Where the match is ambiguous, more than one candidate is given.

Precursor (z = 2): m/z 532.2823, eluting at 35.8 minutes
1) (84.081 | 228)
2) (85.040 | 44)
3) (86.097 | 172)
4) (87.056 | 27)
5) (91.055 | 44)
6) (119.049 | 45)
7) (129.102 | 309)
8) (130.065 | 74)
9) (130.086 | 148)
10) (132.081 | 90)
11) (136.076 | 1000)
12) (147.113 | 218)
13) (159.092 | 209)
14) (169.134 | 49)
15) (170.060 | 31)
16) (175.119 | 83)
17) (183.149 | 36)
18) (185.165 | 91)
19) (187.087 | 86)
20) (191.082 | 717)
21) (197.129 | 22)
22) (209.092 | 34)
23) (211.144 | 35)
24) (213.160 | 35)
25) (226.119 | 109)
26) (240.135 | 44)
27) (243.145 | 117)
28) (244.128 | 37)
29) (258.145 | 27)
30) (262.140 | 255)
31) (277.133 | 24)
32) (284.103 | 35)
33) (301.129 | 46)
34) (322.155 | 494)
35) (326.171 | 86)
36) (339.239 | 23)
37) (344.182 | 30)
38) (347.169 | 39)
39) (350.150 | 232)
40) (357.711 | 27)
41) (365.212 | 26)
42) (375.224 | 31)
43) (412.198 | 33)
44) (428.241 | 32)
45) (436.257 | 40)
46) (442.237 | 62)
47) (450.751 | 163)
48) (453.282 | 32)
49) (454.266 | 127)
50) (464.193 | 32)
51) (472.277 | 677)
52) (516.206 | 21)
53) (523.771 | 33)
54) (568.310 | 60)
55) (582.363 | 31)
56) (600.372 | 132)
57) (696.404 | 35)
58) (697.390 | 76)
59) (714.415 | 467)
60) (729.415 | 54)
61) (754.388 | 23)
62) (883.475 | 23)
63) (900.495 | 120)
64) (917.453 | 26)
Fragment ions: 147.11 [y1]; 262.14 [y2]; 375.22 [y3]; 472.28 [y4]; 600.37 [y5]; 714.42 [y6]; 357.71 [y6^2]; 900.50 [y7]; 450.75 [y7^2]; 350.15 [b2]; 464.19 [b3]; 917.45 [b7]; 129.10 [y1-H2O]; 130.09 [y1-NH3]; 244.13 [y2-H2O]; 454.27 [y4-H2O]; 582.36 [y5-H2O]; 696.40 [y6-H2O]; 697.39 [y6-NH3]; 883.48 [y7-NH3]; 442.24 [y7-NH3^2]; 322.16 [a2]; 523.77 [precursor-NH3^2]; 183.15 [int. PI-CO]; 211.14 [int. PI]; 243.15 [int. NK]; 301.13 [int. WN]; 326.17 [int. PID]; 339.24 [int. KPI]; 453.28 [int. NKPI]; 84.08 [imm. K-NH3]; 86.10 [imm. L/I]; 87.06 [imm. N]; 136.08 [imm. Y]; 159.09 [imm. W]
Peptide call: YWNKPIDK 0.99
Modifications: none
Formula: C51H74N12O13
Precursor mass error: +0.2 ppm
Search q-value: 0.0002
Protein: Endopeptidase PepO (pepO, D8DUH8)
Residues: 451-458
Precursor neutral mass: 1062.550 Da

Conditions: Sample organism: Segatella baroniae B14. Recorded for this sample: strain: B14; material: cells; medium: M2-B. Digested with trypsin. Spectra from Q Exactive HF, fragmentation method HCD.